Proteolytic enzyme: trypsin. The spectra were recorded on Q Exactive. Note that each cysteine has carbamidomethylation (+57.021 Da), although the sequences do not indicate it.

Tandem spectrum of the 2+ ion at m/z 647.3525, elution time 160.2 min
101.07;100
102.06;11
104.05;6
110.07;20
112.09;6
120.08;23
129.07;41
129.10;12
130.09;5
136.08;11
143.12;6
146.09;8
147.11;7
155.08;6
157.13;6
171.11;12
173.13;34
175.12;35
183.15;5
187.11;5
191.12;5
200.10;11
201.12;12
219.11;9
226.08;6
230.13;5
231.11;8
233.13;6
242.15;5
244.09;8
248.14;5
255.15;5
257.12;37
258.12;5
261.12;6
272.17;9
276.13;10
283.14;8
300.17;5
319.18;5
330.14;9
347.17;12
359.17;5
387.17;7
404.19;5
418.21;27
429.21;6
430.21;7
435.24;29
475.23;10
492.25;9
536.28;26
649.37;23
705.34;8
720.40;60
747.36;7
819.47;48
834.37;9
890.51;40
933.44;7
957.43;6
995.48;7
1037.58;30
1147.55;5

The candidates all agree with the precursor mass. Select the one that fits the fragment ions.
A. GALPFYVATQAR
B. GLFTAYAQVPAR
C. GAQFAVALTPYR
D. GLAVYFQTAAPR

Answer: C
Tally of matched b and y ions: 3 for A, 2 for B, 12 for C and 4 for D.

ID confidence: secure
Peaks accounted for: 101.07 a2 | 720.40 y6 | 819.47 y7 | 129.07 b2 | 890.51 y8 | 257.12 b3 | 175.12 y1 | 1037.58 y9 | 435.24 y3 | 418.21 y3-NH3 | 536.28 y4 | 649.37 y5 | 120.08 imm(F) | 171.11 int AV | 347.17 int AQF | 200.10 int AQ | 136.08 imm(Y) | 276.13 int QF | 475.23 b5 | 219.11 int FA | 387.17 b4-NH3 | 233.13 int PY-CO | 261.12 int PY | 112.09 imm(R-NH3) | 143.12 int AV-CO | 404.19 b4 | 242.15 int AVA | 248.14 int QF-CO | 191.12 int FA-CO